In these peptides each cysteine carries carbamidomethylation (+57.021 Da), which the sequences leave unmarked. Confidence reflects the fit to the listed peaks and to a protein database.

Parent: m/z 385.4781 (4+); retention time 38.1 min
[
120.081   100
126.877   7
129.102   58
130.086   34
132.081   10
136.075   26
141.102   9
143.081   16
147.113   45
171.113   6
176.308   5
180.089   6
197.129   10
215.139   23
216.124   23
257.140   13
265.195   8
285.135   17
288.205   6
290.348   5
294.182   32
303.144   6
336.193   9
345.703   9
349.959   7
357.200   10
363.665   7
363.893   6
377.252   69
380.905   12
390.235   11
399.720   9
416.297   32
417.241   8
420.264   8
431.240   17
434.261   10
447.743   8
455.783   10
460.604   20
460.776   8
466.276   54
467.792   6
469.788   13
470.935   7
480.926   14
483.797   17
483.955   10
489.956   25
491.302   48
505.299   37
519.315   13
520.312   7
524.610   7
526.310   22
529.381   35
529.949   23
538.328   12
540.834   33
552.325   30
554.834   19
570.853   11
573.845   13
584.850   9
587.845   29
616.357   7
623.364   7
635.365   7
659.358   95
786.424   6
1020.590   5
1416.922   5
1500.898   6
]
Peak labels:
120.081: immonium F
129.102: y1-18
130.086: y1-17
143.081: b2
147.113: y1
216.124: y3^2
294.182: y2
349.959: y12^4
431.240: y3
460.776: b9-18^2
466.276: y12^3
489.956: y13^3
505.299: b10^2
554.834: b11^2
623.364: b12^2
Candidate sequences: {"AAPVRRSISAVHFK": "99%"}
Molecular formula: C69H115N23O17
Monoisotopic mass: 1537.8841 Da
Intensity explained: 35%
Bonds covered: 6 of 13
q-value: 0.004
Protein match: Uncharacterized protein LOC113498898 isoform X1 (LOC113498898, A0A7E5W2X2)
Organism: Trichoplusia ni
Residues whose order the peaks leave open: P3-A10

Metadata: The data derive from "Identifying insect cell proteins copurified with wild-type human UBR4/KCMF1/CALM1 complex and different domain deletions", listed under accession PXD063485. The sample under study is from Trichoplusia ni. The sample: strain: High Five cells; material: purified recombinant human UBR4/KCMF1/CALM1 complex with copurified insect proteins; extract: HisTrap affinity and size-exclusion purification. The protein sample was treated with trypsin for digestion. The fragmentation method was HCD, and the measurements were made on Orbitrap Exploris 480.